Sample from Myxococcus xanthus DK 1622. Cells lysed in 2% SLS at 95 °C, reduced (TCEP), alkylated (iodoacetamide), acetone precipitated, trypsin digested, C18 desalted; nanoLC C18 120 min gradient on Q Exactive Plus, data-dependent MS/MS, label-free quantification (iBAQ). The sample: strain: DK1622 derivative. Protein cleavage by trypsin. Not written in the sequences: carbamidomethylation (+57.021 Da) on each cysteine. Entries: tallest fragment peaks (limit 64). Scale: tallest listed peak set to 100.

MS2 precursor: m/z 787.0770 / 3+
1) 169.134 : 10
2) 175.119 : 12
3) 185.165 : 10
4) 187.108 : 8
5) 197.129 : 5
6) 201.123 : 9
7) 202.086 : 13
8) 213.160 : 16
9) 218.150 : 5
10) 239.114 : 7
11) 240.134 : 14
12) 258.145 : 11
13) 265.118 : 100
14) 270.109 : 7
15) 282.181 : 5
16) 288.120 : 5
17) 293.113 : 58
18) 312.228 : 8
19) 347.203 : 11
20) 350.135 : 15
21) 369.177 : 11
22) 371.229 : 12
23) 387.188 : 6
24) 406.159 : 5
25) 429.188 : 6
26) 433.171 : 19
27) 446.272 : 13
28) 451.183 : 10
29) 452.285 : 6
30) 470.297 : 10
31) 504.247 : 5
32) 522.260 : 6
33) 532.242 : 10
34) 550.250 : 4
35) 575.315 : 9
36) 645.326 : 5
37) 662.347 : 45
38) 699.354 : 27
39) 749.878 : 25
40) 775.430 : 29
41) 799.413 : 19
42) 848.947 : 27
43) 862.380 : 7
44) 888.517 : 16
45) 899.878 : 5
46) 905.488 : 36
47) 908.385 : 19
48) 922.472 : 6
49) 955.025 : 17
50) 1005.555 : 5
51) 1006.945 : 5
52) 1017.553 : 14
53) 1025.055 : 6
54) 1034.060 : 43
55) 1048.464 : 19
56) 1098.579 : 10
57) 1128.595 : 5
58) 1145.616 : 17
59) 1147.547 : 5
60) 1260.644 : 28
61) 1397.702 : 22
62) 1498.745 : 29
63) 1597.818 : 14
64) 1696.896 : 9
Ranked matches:
- YEGTVIVVTHDQELISEVATR	high, 99%
Modified residues: none | Precursor error: +1.0 ppm | Source protein: Probable ATP-binding protein YbiT (MXAN_4586, Q1D3L9) | Position in protein: 480-500 | Organism: Myxococcus xanthus | Observed mass: 2358.209 Da | Order not shown by the fragments: A19-T20
Labelled peaks: 175.119 (y(1)), 185.165 (int. VI-CO), 201.123 (int. TV), 213.160 (int. VI), 239.114 (int. TH), 240.134 (int. GTV-H2O), 258.145 (int. GTV), 265.118 (a(2)), 270.109 (int. EGT-H2O), 288.120 (int. EGT), 293.113 (b(2)), 312.228 (int. VIV), 347.203 (y(3)), 350.135 (b(3)), 371.229 (int. GTVI), 387.188 (int. EGTV), 433.171 (b(4)-H2O), 446.272 (y(4)), 451.183 (b(4)), 532.242 (b(5)-H2O), 550.250 (b(5)), 575.315 (y(5)), 645.326 (b(6)-H2O), 662.347 (y(6)), 699.354 (y(12) 2+), 749.878 (y(13) 2+), 775.430 (y(7)), 799.413 (y(14) 2+), 848.947 (y(15) 2+), 888.517 (y(8)), 905.488 (y(16) 2+), 955.025 (y(17) 2+), 1005.555 (y(18) 2+), 1017.553 (y(9)), 1025.055 (y(19)-H2O 2+), 1034.060 (y(19) 2+), 1098.579 (y(20) 2+), 1128.595 (y(10)-NH3), 1145.616 (y(10)), 1260.644 (y(11)), 1397.702 (y(12)), 1498.745 (y(13)), 1597.818 (y(14)), 1696.896 (y(15))